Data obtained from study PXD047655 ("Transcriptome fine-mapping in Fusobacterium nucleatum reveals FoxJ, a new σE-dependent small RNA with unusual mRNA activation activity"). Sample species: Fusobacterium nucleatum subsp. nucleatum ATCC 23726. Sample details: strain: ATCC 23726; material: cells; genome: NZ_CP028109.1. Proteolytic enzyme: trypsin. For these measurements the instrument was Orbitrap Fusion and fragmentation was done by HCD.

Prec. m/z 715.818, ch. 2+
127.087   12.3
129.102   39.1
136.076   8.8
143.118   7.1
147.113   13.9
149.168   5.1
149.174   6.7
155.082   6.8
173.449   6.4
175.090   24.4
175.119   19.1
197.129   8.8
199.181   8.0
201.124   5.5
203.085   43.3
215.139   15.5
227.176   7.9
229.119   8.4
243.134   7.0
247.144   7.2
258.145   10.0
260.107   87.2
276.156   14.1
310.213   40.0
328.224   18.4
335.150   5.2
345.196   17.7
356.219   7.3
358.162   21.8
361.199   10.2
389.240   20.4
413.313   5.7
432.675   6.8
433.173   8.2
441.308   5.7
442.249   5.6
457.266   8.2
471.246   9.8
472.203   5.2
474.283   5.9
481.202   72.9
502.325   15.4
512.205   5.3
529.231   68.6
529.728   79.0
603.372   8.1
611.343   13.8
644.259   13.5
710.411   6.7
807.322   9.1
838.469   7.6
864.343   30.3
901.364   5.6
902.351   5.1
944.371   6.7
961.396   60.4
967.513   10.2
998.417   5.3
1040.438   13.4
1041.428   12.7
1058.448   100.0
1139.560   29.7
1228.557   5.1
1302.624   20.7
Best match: AMGLPPGYDGHC[+57.0215]R
P(correct): 99%
Elemental formula: C60H91N19O18S2
Bond coverage: 10 of 12
Source protein: Glutamate--tRNA ligase (gltX, Q8RDZ8)
Species: Fusobacterium nucleatum
Marked peaks:
127.087   12.3 "internal PG-28"
129.102   39.1 "n/a"
136.076   8.8 "immonium Y"
143.118   7.1 "n/a"
147.113   13.9 "n/a"
149.168   5.1 "n/a"
149.174   6.7 "n/a"
155.082   6.8 "internal PG"
173.449   6.4 "n/a"
175.090   24.4 "a2"
175.119   19.1 "y1"
197.129   8.8 "n/a"
199.181   8.0 "n/a"
201.124   5.5 "n/a"
203.085   43.3 "b2"
215.139   15.5 "n/a"
227.176   7.9 "n/a"
229.119   8.4 "n/a"
243.134   7.0 "n/a"
247.144   7.2 "n/a"
258.145   10.0 "n/a"
260.107   87.2 "b3"
276.156   14.1 "n/a"
310.213   40.0 "n/a"
328.224   18.4 "n/a"
335.150   5.2 "y2"
345.196   17.7 "n/a"
356.219   7.3 "n/a"
358.162   21.8 "n/a"
361.199   10.2 "n/a"
389.240   20.4 "n/a"
413.313   5.7 "n/a"
432.675   6.8 "y7^2"
433.173   8.2 "internal PGYD"
441.308   5.7 "n/a"
442.249   5.6 "n/a"
457.266   8.2 "n/a"
471.246   9.8 "n/a"
472.203   5.2 "n/a"
474.283   5.9 "n/a"
481.202   72.9 "y8^2"
502.325   15.4 "n/a"
512.205   5.3 "y4-17"
529.231   68.6 "y4"
529.728   79.0 "y9^2"
603.372   8.1 "n/a"
611.343   13.8 "n/a"
644.259   13.5 "y5"
710.411   6.7 "n/a"
807.322   9.1 "y6"
838.469   7.6 "n/a"
864.343   30.3 "y7"
901.364   5.6 "n/a"
902.351   5.1 "n/a"
944.371   6.7 "y8-17"
961.396   60.4 "y8"
967.513   10.2 "n/a"
998.417   5.3 "n/a"
1040.438   13.4 "y9-18"
1041.428   12.7 "y9-17"
1058.448   100.0 "y9"
1139.560   29.7 "n/a"
1228.557   5.1 "y11"
1302.624   20.7 "n/a"